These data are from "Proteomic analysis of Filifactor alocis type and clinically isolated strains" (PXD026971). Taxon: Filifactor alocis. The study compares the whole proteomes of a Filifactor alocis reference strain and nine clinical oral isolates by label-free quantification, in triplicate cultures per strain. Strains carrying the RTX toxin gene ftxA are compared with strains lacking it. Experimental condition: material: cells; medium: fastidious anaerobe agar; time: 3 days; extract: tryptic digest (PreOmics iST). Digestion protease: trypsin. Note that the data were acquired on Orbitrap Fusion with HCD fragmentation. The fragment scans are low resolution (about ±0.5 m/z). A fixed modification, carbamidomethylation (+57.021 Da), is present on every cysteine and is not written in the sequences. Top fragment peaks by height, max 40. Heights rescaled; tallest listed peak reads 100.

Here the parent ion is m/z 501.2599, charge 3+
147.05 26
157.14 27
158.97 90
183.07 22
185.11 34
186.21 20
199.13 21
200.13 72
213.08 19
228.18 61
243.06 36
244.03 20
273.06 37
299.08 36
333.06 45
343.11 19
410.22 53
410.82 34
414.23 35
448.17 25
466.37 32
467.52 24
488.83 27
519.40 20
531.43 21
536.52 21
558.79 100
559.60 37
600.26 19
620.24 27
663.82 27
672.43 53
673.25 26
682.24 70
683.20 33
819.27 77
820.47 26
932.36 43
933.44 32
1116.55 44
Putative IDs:
* SANIALLHYADGEK [0.99]
Chemical formula: C66H104N18O22 | Share of listed intensity explained: 53% | Cleavages seen: 9 of 13 | Protein's organism: Filifactor alocis | Observed mass: 1500.758 Da | Residues whose order the peaks leave open: S1-A2, A5-L6, Y9-A10, G12-E13
Annotated peaks: y1+ at 147.05, b2+ at 158.97, b3+ at 273.06, y3+ at 333.06, y7++ at 410.22, b8++ or y11+++ at 410.82, y4+ at 448.17, y10++ at 558.79, y12-NH3++ or y12-H2O++ at 663.82, y12++ at 672.43, y6+ at 682.24, y6+ M+1 at 683.20, y7+ at 819.27, y8+ at 932.36, y8+ M+1 at 933.44, y10+ at 1116.55